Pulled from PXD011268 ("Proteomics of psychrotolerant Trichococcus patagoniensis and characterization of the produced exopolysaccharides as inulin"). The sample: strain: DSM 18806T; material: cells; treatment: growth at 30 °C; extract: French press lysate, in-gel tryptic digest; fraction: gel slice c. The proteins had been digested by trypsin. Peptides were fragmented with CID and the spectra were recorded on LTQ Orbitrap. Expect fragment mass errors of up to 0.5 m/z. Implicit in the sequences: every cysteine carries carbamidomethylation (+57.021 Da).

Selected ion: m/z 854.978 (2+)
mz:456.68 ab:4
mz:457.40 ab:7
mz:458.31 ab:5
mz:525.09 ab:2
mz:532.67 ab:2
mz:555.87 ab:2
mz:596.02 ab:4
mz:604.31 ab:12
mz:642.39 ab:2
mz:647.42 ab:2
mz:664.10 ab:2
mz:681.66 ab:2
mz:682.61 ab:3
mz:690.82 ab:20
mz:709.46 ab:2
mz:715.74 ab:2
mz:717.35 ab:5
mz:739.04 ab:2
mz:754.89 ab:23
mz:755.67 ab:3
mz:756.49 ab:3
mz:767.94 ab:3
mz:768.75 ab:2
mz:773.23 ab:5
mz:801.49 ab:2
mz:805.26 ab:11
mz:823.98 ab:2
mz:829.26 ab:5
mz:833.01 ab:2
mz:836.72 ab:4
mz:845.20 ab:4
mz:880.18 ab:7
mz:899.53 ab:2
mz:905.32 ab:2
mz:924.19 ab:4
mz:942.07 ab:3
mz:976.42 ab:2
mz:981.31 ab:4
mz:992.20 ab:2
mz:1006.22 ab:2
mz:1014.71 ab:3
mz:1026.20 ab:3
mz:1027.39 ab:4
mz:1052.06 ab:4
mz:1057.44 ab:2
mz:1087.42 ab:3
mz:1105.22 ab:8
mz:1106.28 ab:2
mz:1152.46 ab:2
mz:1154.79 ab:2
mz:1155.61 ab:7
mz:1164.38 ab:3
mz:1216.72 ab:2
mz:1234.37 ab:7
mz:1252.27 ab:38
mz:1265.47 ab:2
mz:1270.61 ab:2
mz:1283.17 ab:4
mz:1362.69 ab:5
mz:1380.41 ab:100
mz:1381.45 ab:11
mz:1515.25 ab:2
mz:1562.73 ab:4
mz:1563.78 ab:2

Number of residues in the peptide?
Number of residues: 15.

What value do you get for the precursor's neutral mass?
First m/z − 1.00728, then × 2: 1707.941 Da.

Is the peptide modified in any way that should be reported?
No, none.

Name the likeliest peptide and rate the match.
- VTKPQGAFYLFPNVK	0.99

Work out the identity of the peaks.
604.31 is y5; 717.35 is y6; 880.18 is y7; 1027.39 is y8; 1155.61 is y10; 642.39 is y11++; 1380.41 is y12; 690.82 is y12++; 754.89 is y13++; 805.26 is y14++; 829.26 is b8; 992.20 is b9; 1105.22 is b10; 1252.27 is b11; 1562.73 is b14; 1265.47 is y11-H2O; 1087.42 is b10-H2O; 1234.37 is b11-H2O; 1106.28 is b10 iso1; 1381.45 is y12 iso1; 1563.78 is b14 iso1

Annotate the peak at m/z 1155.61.
Ion y10 is the peak at m/z 1155.61: the last 10 residues (GAFYLFPNVK), charge 1+.

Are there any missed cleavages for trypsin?
Count: 0.

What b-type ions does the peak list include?
b8, b9, b10, b11 and b14.